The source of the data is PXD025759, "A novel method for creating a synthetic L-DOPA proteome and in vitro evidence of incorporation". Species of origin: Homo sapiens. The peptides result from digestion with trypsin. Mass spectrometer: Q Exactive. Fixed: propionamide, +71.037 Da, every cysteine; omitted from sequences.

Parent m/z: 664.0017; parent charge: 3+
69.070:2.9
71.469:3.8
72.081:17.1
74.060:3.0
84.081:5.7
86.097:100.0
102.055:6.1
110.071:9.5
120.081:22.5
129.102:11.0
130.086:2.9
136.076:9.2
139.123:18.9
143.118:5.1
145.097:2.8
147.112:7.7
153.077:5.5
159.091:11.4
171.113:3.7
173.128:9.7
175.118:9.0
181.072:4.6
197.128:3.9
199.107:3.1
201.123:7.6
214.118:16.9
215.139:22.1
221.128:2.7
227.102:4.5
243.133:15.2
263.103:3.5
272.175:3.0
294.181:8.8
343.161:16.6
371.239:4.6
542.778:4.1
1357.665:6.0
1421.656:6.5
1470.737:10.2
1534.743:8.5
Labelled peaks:
- 86.097: imm(L/I)
- 215.139: LT internal
- 72.081: imm(V)
- 214.118: b2
- 343.161: b3
- 243.133: IE internal
- 173.128: LS-CO internal
- 175.118: y1
- 1534.743: y13
- 201.123: LS internal
- 1421.656: y12
- 102.055: imm(E)
- 1357.665: y12-CH4SO
- 197.128: PV internal
- 74.060: imm(T)
Possible peptides:
1. (+43.01)-GIEILTDM(+15.99)SRPVELSDR (0.35)
Precursor neutral mass: 1988.983 Da